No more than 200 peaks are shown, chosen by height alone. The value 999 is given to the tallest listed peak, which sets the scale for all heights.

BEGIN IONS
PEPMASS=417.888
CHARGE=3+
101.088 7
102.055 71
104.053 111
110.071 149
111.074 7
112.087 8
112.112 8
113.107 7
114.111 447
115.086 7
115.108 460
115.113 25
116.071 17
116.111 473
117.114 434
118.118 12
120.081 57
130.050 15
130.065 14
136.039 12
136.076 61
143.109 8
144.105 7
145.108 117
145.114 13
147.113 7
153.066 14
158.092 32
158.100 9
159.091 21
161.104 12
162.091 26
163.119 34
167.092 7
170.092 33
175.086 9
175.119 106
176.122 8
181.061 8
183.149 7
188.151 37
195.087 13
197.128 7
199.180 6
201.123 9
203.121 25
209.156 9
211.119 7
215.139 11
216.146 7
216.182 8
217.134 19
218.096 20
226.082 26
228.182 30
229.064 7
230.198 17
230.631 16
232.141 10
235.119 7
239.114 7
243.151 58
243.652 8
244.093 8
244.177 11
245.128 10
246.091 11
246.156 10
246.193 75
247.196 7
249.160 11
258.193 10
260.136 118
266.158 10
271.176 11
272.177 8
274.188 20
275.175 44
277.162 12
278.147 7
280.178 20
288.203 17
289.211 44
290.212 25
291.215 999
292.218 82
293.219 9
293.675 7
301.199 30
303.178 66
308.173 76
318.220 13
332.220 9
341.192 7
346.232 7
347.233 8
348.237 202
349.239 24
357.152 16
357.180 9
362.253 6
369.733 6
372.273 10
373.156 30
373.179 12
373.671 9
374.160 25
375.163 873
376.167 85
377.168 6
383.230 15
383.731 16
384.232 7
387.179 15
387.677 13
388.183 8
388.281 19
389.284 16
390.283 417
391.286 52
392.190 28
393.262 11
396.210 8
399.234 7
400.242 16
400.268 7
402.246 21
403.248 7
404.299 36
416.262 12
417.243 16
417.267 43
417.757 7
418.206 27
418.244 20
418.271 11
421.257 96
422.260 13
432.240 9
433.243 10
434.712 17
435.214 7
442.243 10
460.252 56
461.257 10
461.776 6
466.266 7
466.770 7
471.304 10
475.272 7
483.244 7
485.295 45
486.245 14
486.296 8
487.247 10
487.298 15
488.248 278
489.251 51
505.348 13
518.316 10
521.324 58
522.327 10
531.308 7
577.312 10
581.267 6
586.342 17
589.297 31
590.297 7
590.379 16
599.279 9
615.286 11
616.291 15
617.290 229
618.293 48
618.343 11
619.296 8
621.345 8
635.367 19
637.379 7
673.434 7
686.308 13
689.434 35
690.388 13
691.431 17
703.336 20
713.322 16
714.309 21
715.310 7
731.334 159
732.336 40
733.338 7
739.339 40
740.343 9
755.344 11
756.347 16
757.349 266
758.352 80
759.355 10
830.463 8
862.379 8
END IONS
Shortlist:
1. (+144.10)-DDIENMVK(+144.10) (0.99)
Formula: C47[13C]6H90N12[15N]2O18S; Monoisotopic mass: 1250.6420 Da; Cleavages seen: 7 of 7; Protein: Stress-70 protein, mitochondrial (Hspa9, P38647); Residues: 556-563; Protein's organism: Mus musculus; Order not shown by the fragments: none
Ions assigned: 102.055 imm E | 104.053 imm M | 114.111 reporter | 115.108 reporter | 115.113 reporter | 116.111 reporter | 117.114 reporter | 118.118 reporter 13C | 145.108 whole tag | 218.096 NM-CO internal | 226.082 EN-H2O internal | 232.141 a1 | 244.093 EN internal | 246.091 NM internal | 260.136 b1 | 274.188 y1-NH3 | 291.215 y1 | 292.218 y1 13C | 293.219 y1 13C2 | 357.152 b2-H2O | 357.180 IEN internal | 372.273 y2-H2O | 375.163 b2 | 376.167 b2 13C | 377.168 b2 13C2 | 390.283 y2 | 391.286 y2 13C | 460.252 a3 | 461.257 a3 13C | 488.248 b3 | 489.251 b3 13C | 521.324 y3 | 522.327 y3 13C | 589.297 a4 | 590.297 a4 13C | 599.279 b4-H2O | 617.290 b4 | 618.293 b4 13C | 618.343 y4-NH3 | 619.296 b4 13C2 | 635.367 y4 | 703.336 a5 | 713.322 b5-H2O | 714.309 b5-NH3 | 715.310 b5-NH3 13C | 731.334 b5 | 732.336 b5 13C | 733.338 b5 13C2 | 862.379 b6

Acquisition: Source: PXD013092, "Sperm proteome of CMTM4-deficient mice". The sample material stems from Mus musculus. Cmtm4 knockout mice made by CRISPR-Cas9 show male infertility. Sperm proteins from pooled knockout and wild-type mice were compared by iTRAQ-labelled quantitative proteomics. Proteolysis: trypsin. Which instrument? Q Exactive.